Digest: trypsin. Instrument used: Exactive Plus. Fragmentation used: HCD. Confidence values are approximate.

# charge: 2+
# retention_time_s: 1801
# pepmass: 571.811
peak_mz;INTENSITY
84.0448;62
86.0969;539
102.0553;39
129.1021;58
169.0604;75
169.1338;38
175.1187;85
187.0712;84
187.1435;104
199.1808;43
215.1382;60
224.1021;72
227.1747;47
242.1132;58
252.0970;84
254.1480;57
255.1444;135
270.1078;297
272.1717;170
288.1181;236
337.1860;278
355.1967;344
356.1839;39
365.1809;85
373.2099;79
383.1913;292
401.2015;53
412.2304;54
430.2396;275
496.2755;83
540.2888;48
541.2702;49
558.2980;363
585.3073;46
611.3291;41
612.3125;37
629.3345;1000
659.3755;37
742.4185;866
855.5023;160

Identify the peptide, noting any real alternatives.
1) EGTILAQGTPR - 0.99

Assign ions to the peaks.
y1	175.1187
y2	272.1717
y4	430.2396
y5	558.2980
y6	629.3345
y7	742.4185
y8	855.5023
b2	187.0712
b3	288.1181
b4	401.2015
y2-NH3	255.1444
y4-H2O	412.2304
y5-H2O	540.2888
y5-NH3	541.2702
y6-H2O	611.3291
y6-NH3	612.3125
b2-H2O	169.0604
b3-H2O	270.1078
b4-H2O	383.1913
b5-H2O	496.2755
a1	102.0553
a4	373.2099
internal TI-CO	187.1435
internal IL-CO	199.1808
internal TI	215.1382
internal IL	227.1747
Imm-E-H2O	84.0448
Imm-L/I	86.0969

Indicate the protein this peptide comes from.
ABC transporter related protein (Moth_0707, Q2RKL4), residues 218 to 228 (other genes whose proteins hold it: 1).